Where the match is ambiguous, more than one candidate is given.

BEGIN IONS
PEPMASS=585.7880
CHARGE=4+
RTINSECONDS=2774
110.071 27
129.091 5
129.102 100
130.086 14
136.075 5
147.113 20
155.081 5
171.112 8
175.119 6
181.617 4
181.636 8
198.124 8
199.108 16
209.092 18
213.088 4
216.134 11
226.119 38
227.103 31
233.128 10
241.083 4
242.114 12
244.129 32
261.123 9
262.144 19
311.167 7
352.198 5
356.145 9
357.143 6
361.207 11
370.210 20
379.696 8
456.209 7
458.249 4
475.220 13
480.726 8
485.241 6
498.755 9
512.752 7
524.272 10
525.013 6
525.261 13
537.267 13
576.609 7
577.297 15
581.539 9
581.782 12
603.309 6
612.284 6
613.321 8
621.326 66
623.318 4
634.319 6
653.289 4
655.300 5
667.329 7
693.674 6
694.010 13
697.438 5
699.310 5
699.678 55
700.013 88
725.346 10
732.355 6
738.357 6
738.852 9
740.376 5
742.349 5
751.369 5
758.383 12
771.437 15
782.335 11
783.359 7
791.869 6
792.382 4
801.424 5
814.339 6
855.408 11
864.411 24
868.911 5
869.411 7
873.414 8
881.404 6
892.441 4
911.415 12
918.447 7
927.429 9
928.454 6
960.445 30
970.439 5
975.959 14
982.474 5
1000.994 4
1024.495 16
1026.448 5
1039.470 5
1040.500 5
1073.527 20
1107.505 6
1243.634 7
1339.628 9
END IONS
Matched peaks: 129.10 y1-H2O, 700.01 y19^3+ M+1, 621.33 y5, 699.68 y19^3+, 226.12 b2-H2O, 244.13 b2, 227.10 b2-NH3, 960.45 y8, 110.07 imm(H), 864.41 y15^2+, 370.21 int. PGSK, 147.11 y1, 1073.53 y9, 262.14 y2, 130.09 y1-NH3, 537.27 y9^2+, 475.22 int. PYVD, 694.01 b19^3+ M+1, 525.26 y19^4+ M+1, 242.11 int. PGS, 758.38 y6, 216.13 a2, 855.41 y7-H2O, 361.21 y3, 524.27 y4, 233.13 int. PY-CO, 356.15 int. PEE, 581.54 parent-NH3^4+, 261.12 int. PY, 873.41 y7, 379.70 y6^2+, 171.11 int. GL, 480.73 y8^2+, 1243.63 y11, 576.61 y15^3+, 311.17 y5^2+, 667.33 y18^3+, 525.01 y19^4+, 357.14 int. DPGS, 603.31 y5-H2O, 693.67 b19^3+, 928.45 y16^2+, 485.24 b5, 634.32 b12^2+, 1040.50 y19-NH3^2+, 751.37 y13^2+, 155.08 int. PG, 136.08 imm(Y), 740.38 y6-H2O, 213.09 int. DP
Best hit: KDPGSKPEEEGLLSDHPYVDK (prob. 99%)
Mods: none | Elemental formula: C102H158N26O37 | Theoretical neutral mass: 2339.1281 Da | Precursor error: -2.2 ppm | Explained intensity: 70% | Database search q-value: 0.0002 | Neutral mass: 2339.123 Da | Stretches of unproven order: K1-D2, G4-S5, P7-E8, G11-L12

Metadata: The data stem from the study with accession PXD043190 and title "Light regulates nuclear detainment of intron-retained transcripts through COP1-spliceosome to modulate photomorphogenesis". Derived from Arabidopsis thaliana. Sample details: genotype: DCS3 overexpression (HA tag); treatment: immunoprecipitation bait DCS3 (HA tag). The protein sample was treated with trypsin for digestion. Fragmentation was carried out by HCD, with Orbitrap Fusion as the instrument.